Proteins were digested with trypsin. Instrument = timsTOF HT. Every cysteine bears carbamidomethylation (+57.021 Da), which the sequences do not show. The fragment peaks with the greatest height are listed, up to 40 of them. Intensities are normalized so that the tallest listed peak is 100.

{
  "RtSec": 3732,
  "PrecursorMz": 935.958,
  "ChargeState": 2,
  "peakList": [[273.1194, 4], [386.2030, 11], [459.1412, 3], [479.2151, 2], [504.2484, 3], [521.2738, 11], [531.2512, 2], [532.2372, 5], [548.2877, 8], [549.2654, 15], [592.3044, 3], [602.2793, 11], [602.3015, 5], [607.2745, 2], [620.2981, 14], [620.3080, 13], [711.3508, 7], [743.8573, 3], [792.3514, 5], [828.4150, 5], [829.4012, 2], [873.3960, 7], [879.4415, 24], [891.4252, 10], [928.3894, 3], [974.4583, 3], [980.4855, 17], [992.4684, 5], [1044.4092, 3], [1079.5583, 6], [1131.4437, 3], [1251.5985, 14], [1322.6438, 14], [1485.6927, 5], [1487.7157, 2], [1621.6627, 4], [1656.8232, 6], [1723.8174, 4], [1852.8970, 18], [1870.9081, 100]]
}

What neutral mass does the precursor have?
(m/z − 1.00728) × 2 = 1869.901 Da.

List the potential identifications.
NTGLYAN(+0.98)GVTPAYGNVMK (0.90)

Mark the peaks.
273.12 (b3), 386.20 (b4), 521.27 (a5), 531.25 (b5-H2O), 532.24 (b5-NH3), 548.29 (y5), 549.27 (b5), 602.30 (b6-H2O), 620.31 (b6), 711.35 (y6), 792.35 (b8), 828.42 (y16^2+), 879.44 (y8), 891.43 (b9), 974.46 (b10-H2O), 980.49 (y9), 992.47 (b10), 1079.56 (y10), 1251.60 (y12), 1322.64 (y13), 1485.69 (y14), 1870.91 (precursor)

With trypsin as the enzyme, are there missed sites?
Missed cleavages: none.

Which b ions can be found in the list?
b3, b4, b5, b6, b8, b9 and b10.

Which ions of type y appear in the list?
y5, y6, y8, y9, y10, y12, y13, y14 and y16.